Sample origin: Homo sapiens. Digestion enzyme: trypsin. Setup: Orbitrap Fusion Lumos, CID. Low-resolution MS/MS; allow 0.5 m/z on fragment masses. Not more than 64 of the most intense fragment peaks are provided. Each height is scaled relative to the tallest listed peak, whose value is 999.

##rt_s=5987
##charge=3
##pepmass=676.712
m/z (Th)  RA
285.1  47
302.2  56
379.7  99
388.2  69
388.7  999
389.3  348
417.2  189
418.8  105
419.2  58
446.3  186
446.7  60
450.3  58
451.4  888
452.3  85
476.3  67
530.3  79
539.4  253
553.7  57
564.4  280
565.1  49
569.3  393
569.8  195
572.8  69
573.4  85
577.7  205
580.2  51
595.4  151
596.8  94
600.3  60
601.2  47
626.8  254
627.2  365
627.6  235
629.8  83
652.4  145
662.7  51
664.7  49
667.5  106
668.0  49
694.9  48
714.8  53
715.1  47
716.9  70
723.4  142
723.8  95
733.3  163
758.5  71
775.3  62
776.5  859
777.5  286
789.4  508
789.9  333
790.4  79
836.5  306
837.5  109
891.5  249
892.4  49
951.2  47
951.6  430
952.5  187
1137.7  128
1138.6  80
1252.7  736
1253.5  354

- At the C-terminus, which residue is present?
  K, that is, lysine.

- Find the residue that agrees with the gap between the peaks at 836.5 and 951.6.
  A gap of 115.1 fits aspartate (D), residue mass 115.0.

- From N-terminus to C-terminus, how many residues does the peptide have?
  It contains 12 residues.

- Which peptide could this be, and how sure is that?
  1. [+304.2071]-SFLALDWDPDLK[+304.2071] | 99%

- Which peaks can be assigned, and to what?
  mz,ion
388.7,y4 2+
418.8,b5 2+
446.3,y5 2+
451.4,y1
452.3,y1 iso1
476.3,b6 2+
530.3,y6-H2O 2+
539.4,y6 2+ or b2
564.4,y2
569.3,b7 2+
596.8,y7 2+
627.2,b8 2+
652.4,b3
723.4,b4
733.3,b10 2+
758.5,y4-H2O
776.5,y4
777.5,y4 iso1
789.4,b11 2+
836.5,b5
837.5,b5 iso1
891.5,y5
892.4,y5 iso1
951.6,b6
952.5,b6 iso1
1137.7,b7
1138.6,b7 iso1
1252.7,b8
1253.5,b8 iso1

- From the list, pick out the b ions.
  b3, b4, b5, b6, b7, b8, b10 and b11.